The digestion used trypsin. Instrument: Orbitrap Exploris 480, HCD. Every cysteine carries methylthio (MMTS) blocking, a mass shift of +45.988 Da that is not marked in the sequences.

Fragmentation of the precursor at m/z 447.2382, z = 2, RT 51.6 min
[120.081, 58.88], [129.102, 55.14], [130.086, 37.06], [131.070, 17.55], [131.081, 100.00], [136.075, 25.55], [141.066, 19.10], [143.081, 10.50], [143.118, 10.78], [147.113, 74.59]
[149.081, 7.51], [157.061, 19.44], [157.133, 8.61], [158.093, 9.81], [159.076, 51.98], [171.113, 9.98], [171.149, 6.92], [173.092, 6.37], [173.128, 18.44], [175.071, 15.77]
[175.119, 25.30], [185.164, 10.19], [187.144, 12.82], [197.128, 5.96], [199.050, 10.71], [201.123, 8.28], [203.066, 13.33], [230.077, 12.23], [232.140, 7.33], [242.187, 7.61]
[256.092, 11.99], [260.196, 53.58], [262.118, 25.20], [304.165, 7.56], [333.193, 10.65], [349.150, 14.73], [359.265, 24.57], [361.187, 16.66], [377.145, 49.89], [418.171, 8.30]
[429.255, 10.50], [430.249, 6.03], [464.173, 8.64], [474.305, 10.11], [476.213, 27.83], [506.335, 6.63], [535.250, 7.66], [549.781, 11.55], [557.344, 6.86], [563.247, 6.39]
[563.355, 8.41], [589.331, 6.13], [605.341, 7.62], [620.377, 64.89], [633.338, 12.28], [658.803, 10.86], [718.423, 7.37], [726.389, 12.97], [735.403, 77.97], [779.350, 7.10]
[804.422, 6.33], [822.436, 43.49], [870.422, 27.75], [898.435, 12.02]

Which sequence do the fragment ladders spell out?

Given a precursor m/z of 447.2382 and a charge of 2+, the neutral mass equals 892.462 Da.

y series, C-terminal end first, starting from the mass of water plus a proton (19.018):
y1 147.113: +128.095 = K
y2 260.196: +113.083 = L/I
y3 359.265: +99.069 = V
y4 506.335: +147.070 = F
y5 563.355: +57.020 = G
y6 620.377: +57.022 = G
y7 735.403: +115.026 = D
y8 822.436: +87.033 = S
From the end of the y ladder to the whole peptide (MH+): 71.03 = A

Result: ASDGGFVIK, 892.465 Da (calculated). The mass differences alone cannot distinguish L from I.

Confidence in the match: 0.99
Peak annotations: a2 = 131.081, y7 = 735.403, y1 = 147.113, y6 = 620.377, imm. F = 120.081, y1-H2O = 129.102, y2 = 260.196, b2 = 159.076, internal DGGF = 377.145, y8 = 822.436, y1-NH3 = 130.086, internal GGF = 262.118, y3 = 359.265, b2-H2O = 141.066, internal GGFV = 361.187, internal SD-CO = 175.071, internal SD = 203.066, internal DGG = 230.077, b3-H2O = 256.092, y5 = 563.355, y2-H2O = 242.187, internal GFV = 304.165, y4 = 506.335, y8-H2O = 804.422